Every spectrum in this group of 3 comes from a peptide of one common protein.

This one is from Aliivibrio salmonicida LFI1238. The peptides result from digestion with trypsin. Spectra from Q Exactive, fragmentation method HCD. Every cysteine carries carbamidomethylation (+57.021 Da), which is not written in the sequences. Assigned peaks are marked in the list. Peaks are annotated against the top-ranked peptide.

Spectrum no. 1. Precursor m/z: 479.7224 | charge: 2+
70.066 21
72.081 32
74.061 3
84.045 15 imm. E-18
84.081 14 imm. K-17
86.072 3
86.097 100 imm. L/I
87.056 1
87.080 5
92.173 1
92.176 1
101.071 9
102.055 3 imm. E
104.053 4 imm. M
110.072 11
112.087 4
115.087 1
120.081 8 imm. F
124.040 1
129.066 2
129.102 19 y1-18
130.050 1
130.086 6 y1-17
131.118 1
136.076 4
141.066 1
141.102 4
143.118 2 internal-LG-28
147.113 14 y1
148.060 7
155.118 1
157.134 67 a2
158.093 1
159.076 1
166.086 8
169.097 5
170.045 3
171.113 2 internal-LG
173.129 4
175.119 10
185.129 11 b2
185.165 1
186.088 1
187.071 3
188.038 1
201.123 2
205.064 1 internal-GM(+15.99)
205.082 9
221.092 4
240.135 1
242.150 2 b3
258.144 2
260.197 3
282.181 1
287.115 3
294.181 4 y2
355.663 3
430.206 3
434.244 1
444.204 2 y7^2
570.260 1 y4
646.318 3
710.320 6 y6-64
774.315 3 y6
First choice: ALGM(+15.99)EM(+15.99)FK - 99%

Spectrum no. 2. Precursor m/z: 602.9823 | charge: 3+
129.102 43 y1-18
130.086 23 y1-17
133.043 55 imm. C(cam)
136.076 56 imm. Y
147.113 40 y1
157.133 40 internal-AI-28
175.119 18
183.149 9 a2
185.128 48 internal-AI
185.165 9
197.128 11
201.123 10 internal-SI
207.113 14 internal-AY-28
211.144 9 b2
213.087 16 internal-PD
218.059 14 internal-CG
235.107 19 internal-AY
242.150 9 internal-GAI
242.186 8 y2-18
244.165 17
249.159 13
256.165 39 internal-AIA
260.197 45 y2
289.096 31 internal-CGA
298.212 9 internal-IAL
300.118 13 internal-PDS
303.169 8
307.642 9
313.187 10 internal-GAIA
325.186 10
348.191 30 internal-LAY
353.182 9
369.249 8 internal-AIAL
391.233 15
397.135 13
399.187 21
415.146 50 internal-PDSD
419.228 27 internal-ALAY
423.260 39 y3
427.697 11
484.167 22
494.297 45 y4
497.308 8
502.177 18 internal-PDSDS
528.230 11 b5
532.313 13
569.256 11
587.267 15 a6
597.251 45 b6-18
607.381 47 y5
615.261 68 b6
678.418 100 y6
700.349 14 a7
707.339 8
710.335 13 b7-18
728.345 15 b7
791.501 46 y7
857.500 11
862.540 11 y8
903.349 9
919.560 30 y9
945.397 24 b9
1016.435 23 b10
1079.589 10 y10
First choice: IPDSDSICGAIALAYLK - 99%

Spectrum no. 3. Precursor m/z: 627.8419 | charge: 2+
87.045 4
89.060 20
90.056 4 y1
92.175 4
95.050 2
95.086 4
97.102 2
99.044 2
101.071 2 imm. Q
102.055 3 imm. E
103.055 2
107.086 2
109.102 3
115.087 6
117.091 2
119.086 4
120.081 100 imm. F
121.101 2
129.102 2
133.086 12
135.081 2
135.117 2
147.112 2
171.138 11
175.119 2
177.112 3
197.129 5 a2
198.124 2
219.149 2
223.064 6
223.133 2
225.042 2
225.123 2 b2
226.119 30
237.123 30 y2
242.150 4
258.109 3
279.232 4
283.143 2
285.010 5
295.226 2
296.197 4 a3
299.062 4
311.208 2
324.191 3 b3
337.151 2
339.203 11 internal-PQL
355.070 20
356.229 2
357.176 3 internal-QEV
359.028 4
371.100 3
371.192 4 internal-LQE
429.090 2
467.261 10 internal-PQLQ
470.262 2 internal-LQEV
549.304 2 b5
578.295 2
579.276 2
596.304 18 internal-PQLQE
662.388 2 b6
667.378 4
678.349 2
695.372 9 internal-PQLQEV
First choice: (-17.03)-QIVPQLQEVFA - 99%

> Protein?
inorganic diphosphatase (ppaC, B6ES08).

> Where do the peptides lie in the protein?
IPDSDSICGAIALAYLK (10-26), ALGMEMFK (177-184), QIVPQLQEVFA (296-306).

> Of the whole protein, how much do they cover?
36 of 306 residues, which is 12%.